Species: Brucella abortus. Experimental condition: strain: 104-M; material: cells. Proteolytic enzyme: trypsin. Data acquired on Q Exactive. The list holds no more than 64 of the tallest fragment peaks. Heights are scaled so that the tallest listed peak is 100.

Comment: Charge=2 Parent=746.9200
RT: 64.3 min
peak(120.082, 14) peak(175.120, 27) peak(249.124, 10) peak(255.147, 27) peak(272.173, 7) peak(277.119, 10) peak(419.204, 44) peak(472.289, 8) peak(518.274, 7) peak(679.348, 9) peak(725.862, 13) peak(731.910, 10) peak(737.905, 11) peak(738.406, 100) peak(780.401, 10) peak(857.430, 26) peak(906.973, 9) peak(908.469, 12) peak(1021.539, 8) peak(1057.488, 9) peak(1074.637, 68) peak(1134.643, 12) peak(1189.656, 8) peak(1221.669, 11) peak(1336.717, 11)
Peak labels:
m/z 175.120: y(1)
m/z 272.173: y(2)
m/z 472.289: y(4)
m/z 1074.637: y(9)
m/z 1189.656: y(10)
m/z 1336.717: y(11)
m/z 419.204: b(3)
m/z 518.274: b(4)
m/z 780.401: b(6)
m/z 908.469: b(7)
m/z 1021.539: b(8)
m/z 1134.643: b(9)
m/z 1221.669: b(10)
m/z 255.147: y(2)-NH3
m/z 737.905: precursor-H2O^2+
m/z 738.406: precursor-NH3^2+
m/z 120.082: imm F
Proposed peptides:
1. RFDVVYQLLSPR (99%)
Molecular formula: C69H109N19O18
Calculated mass: 1491.8198 Da
Mass error: +3.8 ppm
Explained intensity: 80%
Cleavages seen: 10 of 11
Protein match: NADH-quinone oxidoreductase subunit C (nuoC, Q57DU9)
Observed mass: 1491.825 Da
Order not shown by the fragments: V5-Y6